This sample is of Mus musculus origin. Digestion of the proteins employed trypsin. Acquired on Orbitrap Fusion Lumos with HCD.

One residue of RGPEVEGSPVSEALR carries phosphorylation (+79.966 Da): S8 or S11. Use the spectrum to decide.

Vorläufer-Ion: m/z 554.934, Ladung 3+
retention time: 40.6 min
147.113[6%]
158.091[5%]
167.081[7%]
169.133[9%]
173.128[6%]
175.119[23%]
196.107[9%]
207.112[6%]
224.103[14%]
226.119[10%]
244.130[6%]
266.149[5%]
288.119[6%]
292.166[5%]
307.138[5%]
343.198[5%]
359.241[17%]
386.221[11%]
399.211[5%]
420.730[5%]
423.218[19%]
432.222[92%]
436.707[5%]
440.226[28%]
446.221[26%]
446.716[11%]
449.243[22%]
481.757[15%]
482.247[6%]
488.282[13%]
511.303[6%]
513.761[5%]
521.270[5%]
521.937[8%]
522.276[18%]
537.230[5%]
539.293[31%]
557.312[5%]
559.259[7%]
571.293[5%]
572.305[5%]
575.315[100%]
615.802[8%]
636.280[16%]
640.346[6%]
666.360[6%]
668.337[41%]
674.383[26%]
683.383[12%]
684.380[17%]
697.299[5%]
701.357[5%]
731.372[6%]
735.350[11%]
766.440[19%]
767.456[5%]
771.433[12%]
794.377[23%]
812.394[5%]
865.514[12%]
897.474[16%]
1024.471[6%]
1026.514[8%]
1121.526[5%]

The site turns out to be S8: RGPEVEGS[Phospho]PVSEALR. Fits S8, not S11: y5 at 575.315, y6 at 674.383 and y7 at 771.433.

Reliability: 99%
Peaks accounted for: 175.119 y1 +R; 359.241 y3 +AL; 488.282 y4 +E; 575.315 y5 +S; 674.383 y6 +V; 771.433 y7 +P; 386.221 y7 2+; 440.226 b4; 539.293 b5 +V; 668.337 b6 +E; 158.091 y1-NH3; 420.730 y8-H3PO4 2+; 897.474 y9-H3PO4; 449.243 y9-H3PO4 2+; 1026.514 y10-H3PO4; 513.761 y10-H3PO4 2+; 794.377 b8-H3PO4; 446.221 b9-H3PO4 2+; 522.276 p-H3PO4 3+; 288.119 internal SEA